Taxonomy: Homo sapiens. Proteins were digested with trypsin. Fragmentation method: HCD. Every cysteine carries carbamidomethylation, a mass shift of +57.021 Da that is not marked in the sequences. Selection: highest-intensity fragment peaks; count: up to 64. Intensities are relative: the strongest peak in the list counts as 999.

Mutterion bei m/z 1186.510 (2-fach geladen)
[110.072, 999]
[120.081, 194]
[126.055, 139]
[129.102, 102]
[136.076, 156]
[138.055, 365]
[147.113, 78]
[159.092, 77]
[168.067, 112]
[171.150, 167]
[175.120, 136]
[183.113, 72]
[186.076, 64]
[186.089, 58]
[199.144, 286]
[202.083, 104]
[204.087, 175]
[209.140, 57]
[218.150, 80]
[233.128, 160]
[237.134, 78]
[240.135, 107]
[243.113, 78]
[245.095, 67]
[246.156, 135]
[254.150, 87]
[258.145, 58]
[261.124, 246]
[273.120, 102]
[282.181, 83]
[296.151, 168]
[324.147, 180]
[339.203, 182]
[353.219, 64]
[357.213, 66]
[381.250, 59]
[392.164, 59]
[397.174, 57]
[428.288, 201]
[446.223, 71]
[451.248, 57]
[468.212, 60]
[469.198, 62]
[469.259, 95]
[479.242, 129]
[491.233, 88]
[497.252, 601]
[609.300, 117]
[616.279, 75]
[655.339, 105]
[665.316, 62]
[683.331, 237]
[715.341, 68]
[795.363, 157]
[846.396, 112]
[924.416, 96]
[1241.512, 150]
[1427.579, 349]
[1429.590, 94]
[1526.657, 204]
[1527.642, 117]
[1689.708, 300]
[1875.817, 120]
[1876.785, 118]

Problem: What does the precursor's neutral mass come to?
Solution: 2371.005 Da, i.e. (m/z − 1.00728) × 2.

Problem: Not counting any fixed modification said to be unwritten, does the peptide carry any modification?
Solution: Yes. Modification entry: acetylation on the N-terminus.

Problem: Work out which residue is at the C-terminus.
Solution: Arginine, i.e. R.

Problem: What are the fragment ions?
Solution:
mz,ion
110.072,imm. H
120.081,imm. F
136.076,imm. Y
159.092,imm. W
175.120,y1+
209.140,VH-CO internal
233.128,a2+
237.134,VH internal
243.113,b2-H2O+
246.156,y2+
261.124,b2+
296.151,HW-CO internal
324.147,HW internal
469.259,a4+
479.242,b4-H2O+
497.252,b4+
609.300,y5+
655.339,a5+
665.316,b5-H2O+
683.331,b5+
795.363,y7+
846.396,b6+
924.416,y8+
1241.512,y11+
1427.579,y13+
1526.657,y14+
1689.708,y15+

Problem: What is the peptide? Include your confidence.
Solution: (+42.01)-AFVHWYVGEGMEEGEFSEAR (strong)

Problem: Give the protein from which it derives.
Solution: Tubulin alpha-1A chain (TUBA1A, Q71U36), residues 403 to 422 (not unique: other genes encoding it, 7).

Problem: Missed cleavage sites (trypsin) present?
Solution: There are none.

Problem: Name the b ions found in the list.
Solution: b2, b4, b5 and b6.